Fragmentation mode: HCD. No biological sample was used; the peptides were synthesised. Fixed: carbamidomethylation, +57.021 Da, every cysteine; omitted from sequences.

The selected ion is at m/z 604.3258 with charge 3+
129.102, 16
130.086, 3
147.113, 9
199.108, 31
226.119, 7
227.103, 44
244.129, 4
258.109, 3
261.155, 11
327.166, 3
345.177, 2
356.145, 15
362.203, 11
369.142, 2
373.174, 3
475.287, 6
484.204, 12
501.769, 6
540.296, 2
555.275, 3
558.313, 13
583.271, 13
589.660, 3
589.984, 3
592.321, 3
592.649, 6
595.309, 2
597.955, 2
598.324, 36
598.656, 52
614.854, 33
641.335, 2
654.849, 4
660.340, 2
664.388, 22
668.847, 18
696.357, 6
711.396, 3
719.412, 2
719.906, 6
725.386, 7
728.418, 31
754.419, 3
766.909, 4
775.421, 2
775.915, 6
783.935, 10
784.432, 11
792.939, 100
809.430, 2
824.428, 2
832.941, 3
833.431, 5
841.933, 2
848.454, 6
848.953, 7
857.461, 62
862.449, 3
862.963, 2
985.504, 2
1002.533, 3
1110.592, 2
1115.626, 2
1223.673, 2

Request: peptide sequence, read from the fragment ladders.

Precursor m/z = 604.3258, charge = 3+, neutral mass = 1809.956 Da.

y series (read from the C-terminus; start 19.018, water plus a proton):
y1 147.113: +128.095 = K
y2 261.155: +114.042 = N
y3 362.203: +101.048 = T
y4 475.287: +113.084 = L/I
y? 1002.533: +527.246 = an unread stretch
y? 1115.626: +113.093 = L/I
Intact peptide (MH+) less the final y ion: 695.34 = an unread stretch

b series, N-terminal residue first, counted from a proton (1.007):
b2 227.103: +226.096 = a gap that fits E + P (order open)
b3 356.145: +129.042 = E
b4 484.204: +128.059 = Q
b5 583.271: +99.067 = V
b6 696.357: +113.086 = L/I

From these steps alone: [226.096]EQVLL[527.246]LTNK. I and L are not distinguished.

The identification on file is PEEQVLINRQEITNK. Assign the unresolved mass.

226.096 Da is PE, whose residues add up to 226.095.
527.246 Da is NRQE, whose residues add up to 527.245.
Peptide mass: 1809.958 Da (calculated).

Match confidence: 0.99
Peak identities: y1-H2O (129.102), y1-NH3 (130.086), y1 (147.113), a2 (199.108), b2 (227.103), y2-NH3 (244.129), EQ internal (258.109), y2 (261.155), y3-NH3 (345.177), b3 (356.145), y3 (362.203), y4 (475.287), b4 (484.204), y8^2 (501.769), b9^2 (540.296), a5 (555.275), y9^2 (558.313), b5 (583.271), precursor-H2O^3 (598.324), precursor-NH3^3 (598.656), y10^2 (614.854), y11^2 (664.388), b11^2 (668.847), b6 (696.357), y12-H2O^2 (719.412), y12-NH3^2 (719.906), b12^2 (725.386), y12^2 (728.418), b13-H2O^2 (766.909), b13^2 (775.915), y13-H2O^2 (783.935), y13-NH3^2 (784.432), y13^2 (792.939), b14-NH3^2 (824.428), b14^2 (832.941), y14-H2O^2 (848.454), y14-NH3^2 (848.953), y14^2 (857.461), y8-NH3 (985.504), y8 (1002.533), y9 (1115.626)